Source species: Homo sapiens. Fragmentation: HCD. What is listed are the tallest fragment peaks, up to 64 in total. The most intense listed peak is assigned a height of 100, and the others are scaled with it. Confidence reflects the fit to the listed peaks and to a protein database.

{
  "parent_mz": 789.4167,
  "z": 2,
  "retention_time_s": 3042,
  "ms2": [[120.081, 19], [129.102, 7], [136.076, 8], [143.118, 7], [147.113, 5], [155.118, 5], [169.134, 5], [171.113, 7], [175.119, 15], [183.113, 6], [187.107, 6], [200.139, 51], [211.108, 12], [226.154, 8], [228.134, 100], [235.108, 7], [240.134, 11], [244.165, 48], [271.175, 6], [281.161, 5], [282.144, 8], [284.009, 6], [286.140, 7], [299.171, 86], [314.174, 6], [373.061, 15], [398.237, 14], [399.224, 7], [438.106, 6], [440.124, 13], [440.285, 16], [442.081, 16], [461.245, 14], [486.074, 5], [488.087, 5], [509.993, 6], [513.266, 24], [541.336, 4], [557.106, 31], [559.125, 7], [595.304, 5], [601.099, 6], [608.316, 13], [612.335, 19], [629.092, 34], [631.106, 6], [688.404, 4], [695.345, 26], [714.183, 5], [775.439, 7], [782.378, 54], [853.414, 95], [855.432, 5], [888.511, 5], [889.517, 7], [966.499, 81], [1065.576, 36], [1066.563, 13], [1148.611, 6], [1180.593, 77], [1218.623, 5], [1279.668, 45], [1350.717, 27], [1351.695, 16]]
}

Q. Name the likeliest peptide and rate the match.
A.
* NLAVDVIASSFGQTR: secure, 99%

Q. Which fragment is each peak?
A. imm F at 120.081 | int(AV-CO) at 143.118 | int(AV) at 171.113 | y1 at 175.119 | a2 at 200.139 | b2-NH3 at 211.108 | b2 at 228.134 | int(SF) at 235.108 | a3 at 271.175 | b3-H2O at 281.161 | b3-NH3 at 282.144 | int(AVD) at 286.140 | b3 at 299.171 | int(VDV) at 314.174 | b4 at 398.237 | int(LAVD) at 399.224 | y4 at 461.245 | b5 at 513.266 | b6-NH3 at 595.304 | y5 at 608.316 | b6 at 612.335 | y6 at 695.345 | y7 at 782.378 | y8 at 853.414 | y9 at 966.499 | y10 at 1065.576 | y11 at 1180.593 | y12 at 1279.668

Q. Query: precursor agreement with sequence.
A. The m/z should be 789.4177 in theory, so the error is -1.3 ppm.